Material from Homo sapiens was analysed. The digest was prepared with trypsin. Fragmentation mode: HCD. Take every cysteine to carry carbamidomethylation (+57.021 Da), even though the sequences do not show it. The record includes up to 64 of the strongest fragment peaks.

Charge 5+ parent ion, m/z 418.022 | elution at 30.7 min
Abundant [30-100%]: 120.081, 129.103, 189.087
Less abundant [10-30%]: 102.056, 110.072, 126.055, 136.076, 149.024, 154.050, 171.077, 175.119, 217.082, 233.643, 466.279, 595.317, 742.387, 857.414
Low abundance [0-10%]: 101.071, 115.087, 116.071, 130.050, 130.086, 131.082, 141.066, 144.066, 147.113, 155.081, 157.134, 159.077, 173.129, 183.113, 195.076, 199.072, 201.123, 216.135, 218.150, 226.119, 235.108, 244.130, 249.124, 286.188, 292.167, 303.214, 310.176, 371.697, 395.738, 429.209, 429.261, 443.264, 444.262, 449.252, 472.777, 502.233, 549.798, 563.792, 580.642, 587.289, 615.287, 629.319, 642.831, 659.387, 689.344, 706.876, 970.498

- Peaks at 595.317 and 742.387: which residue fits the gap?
  They sit 147.070 apart, and that matches phenylalanine (F) (residue mass 147.068).

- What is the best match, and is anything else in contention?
    LSEESKKADKLDFEYKR (confidence 0.99)

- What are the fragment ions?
  102.056 -> imm. E | 120.081 -> imm. F | 136.076 -> imm. Y | 173.129 -> a2 | 175.119 -> y1 | 183.113 -> b2-H2O | 201.123 -> b2 | 233.643 -> y3++ | 286.188 -> y2-NH3 | 303.214 -> y2 | 371.697 -> y5++ | 429.209 -> y6++ | 443.264 -> KKAD internal | 449.252 -> y3-NH3 | 466.279 -> y3 | 549.798 -> y8++ | 595.317 -> y4 | 629.319 -> y15+++ | 642.831 -> y10++ | 706.876 -> y11++ | 742.387 -> y5 | 857.414 -> y6 | 970.498 -> y7

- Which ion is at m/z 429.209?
  The m/z 429.209 peak is y6++, meaning the last 6 residues (DFEYKR), charge 2+.